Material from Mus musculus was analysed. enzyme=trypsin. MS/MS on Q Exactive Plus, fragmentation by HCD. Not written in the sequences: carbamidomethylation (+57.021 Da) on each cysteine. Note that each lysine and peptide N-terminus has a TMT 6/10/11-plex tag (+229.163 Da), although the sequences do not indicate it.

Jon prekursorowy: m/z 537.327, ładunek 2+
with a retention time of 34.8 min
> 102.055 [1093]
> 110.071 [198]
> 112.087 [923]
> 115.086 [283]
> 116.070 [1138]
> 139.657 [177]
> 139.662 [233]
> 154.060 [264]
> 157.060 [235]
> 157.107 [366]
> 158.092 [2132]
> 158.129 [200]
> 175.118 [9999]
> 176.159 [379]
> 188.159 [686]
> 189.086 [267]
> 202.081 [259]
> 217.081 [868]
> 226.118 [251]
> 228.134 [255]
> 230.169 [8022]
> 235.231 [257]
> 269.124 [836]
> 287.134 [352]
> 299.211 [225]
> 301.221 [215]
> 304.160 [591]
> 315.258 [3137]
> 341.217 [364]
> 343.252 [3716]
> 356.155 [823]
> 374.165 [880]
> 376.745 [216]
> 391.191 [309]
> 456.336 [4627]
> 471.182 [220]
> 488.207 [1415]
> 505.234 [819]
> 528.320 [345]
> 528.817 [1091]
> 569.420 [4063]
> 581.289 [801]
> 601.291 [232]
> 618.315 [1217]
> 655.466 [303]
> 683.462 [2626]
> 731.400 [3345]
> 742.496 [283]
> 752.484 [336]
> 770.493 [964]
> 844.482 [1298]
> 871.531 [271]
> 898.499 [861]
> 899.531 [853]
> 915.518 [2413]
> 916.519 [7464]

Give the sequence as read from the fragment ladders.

For precursor m/z 537.327 and charge 2+: neutral mass 1072.639 Da.

We read the y series from the C-terminus, starting from water plus a proton (19.018):
y1 175.118: +156.100 = R
y2 304.160: +129.042 = E
y3 391.191: +87.031 = S
y4 505.234: +114.043 = N
y5 618.315: +113.081 = L/I
y6 731.400: +113.085 = L/I
Step from the last y ion to MH+: 342.25 = L/I with the terminal +229.16

b ions read from the N-terminal end; the starting point is a proton (1.007):
b1 343.252: +342.245 = L/I with the terminal +229.16
b2 456.336: +113.084 = L/I
b3 569.420: +113.084 = L/I
b4 683.462: +114.042 = N
b5 770.493: +87.031 = S
b6 899.531: +129.038 = E
Gap between the last b ion and the whole peptide (MH+, less water): 156.11 = R

ILLNSER, calculated mass 1072.644 Da, is the peptide that was matched. Telling L from I takes more than these masses.

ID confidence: high
Assigned peaks: {"102.055": "imm. E", "112.087": "imm. R-NH3", "157.107": "y1-H2O", "158.092": "y1-NH3", "175.118": "y1", "189.086": "int(SE-CO)", "202.081": "int(NS)", "217.081": "int(SE)", "228.134": "int(LN)", "230.169": "cleaved tag", "287.134": "y2-NH3", "304.160": "y2", "315.258": "a1", "341.217": "int(LLN)", "343.252": "b1", "374.165": "y3-NH3", "391.191": "y3", "456.336": "b2", "488.207": "y4-NH3", "505.234": "y4", "528.320": "parent-H2O^2", "528.817": "parent-NH3^2", "569.420": "b3", "601.291": "y5-NH3", "618.315": "y5", "655.466": "a4", "683.462": "b4", "731.400": "y6", "742.496": "a5", "752.484": "b5-H2O", "770.493": "b5", "899.531": "b6"}